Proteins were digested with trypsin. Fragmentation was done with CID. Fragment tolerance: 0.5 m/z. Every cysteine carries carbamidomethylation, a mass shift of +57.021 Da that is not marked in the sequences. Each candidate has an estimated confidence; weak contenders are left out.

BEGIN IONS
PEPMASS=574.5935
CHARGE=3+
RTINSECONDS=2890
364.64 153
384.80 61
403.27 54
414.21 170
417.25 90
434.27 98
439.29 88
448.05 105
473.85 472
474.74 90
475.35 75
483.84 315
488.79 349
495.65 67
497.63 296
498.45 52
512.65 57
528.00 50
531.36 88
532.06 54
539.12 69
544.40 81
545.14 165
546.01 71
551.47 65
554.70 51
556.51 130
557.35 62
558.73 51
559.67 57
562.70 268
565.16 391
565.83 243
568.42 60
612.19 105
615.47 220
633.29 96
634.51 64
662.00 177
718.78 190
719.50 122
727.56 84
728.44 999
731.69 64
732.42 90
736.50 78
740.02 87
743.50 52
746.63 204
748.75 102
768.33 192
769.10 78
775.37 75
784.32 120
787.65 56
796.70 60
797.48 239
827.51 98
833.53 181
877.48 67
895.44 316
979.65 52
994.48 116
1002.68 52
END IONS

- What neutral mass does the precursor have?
  With 1.00728 as the proton mass, (m/z − 1.00728) × 3 = 1720.759 Da.

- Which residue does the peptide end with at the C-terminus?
  That is lysine (K).

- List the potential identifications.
  GATSHYDYVCNEVAK[+8.0142]
Estimated probability: 99%
Other candidates: none found

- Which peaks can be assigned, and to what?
  * 568.42 = y5+
* 728.44 = y6+
* 827.51 = y7+
* 414.21 = y7++
* 797.48 = y13++
* 732.42 = b7+
* 895.44 = b8+
* 994.48 = b9+
* 497.63 = b9++
* 748.75 = b13++
* 784.32 = b14++
* 439.29 = b8-H2O++
* 488.79 = b9-H2O++
* 740.02 = b13-H2O++